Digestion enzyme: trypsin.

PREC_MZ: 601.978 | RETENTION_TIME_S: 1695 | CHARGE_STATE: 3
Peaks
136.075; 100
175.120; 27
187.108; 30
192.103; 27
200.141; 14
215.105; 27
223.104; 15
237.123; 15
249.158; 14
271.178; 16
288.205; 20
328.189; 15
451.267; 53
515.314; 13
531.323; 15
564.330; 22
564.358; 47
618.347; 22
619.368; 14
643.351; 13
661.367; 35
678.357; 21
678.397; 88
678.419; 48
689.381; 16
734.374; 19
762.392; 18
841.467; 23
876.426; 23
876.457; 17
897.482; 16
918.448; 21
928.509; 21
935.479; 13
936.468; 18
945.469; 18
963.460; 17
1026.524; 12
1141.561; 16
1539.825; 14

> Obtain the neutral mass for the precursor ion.
Applying (m/z − 1.00728) × 3 yields 1802.912 Da.

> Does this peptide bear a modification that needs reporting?
None.

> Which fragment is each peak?
175.120  y1
288.205  y2
451.267  y3
564.358  y4
678.397  y5
841.467  y6
928.509  y7
1539.825  y13
762.392  b7
876.426  b8
963.460  b9
271.178  y2-NH3
661.367  y5-NH3
945.469  b9-H2O
237.123  a2
935.479  a9
136.075  imm. Y

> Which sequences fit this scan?
YTLRGNGNSYNLYLR
Match confidence: very strong, 99%